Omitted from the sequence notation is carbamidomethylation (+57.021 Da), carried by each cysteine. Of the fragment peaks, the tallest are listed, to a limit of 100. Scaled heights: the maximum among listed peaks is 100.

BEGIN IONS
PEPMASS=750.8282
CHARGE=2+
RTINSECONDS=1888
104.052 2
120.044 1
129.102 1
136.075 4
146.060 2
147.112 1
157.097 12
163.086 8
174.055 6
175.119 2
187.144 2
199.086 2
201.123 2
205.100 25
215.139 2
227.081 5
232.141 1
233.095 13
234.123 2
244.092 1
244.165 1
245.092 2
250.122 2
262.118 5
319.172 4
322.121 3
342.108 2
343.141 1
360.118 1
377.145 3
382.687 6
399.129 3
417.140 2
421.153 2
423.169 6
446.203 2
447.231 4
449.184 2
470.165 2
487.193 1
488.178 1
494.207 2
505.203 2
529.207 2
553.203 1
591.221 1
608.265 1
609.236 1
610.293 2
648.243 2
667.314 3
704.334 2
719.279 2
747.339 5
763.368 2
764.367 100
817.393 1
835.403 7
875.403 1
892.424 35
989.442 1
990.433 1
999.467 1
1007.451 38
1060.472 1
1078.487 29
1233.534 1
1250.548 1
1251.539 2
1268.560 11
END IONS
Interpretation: TMW[+3.9949]ADGAPGYQSGR
Assignment confidence: 90%
Next best: none in contention
Modified residues: oxidation to kynurenine on W3; Molecular formula: C63H93N19O22S; Monoisotopic mass: 1499.6463 Da; Precursor mass error: -3.0 ppm; Intensity explained: 81%; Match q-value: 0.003; Precursor neutral mass: 1499.642 Da; Stretches of unproven order: T1-M2
Fragment annotation: y1+ at 175.119, y2+ at 232.141, y3+ at 319.172, y4+ at 447.231, y5+ at 610.293, y6+ at 667.314, y7+ at 764.367, y7++ at 382.687, y8+ at 835.403, y9+ at 892.424, y10+ at 1007.451, y11+ at 1078.487, y12+ at 1268.560, b2+ at 233.095, b3+ at 423.169, b4+ at 494.207, b5+ at 609.236, y7-NH3+ at 747.339, y8-H2O+ at 817.393, y9-NH3+ at 875.403, y10-H2O+ at 989.442, y10-NH3+ at 990.433, y11-H2O+ at 1060.472, y12-H2O+ at 1250.548, y12-NH3+ at 1251.539, b5-H2O+ at 591.221, b6-H2O+ at 648.243, b7-H2O+ at 719.279, a2+ at 205.100, int. W[+3.9949]A-CO at 234.123, int. ADG at 244.092, int. W[+3.9949]A at 262.118, int. MW[+3.9949] at 322.121, int. W[+3.9949]AD at 377.145, int. PGYQ at 446.203, imm M at 104.052, imm Y at 136.075

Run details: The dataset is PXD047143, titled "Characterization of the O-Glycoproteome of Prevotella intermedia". Sample origin: Prevotella intermedia ATCC 25611 = DSM 20706. Experimental condition: strain: ATCC 25611. Proteolysis: trypsin. Measurements were performed with Orbitrap Fusion Lumos as the instrument.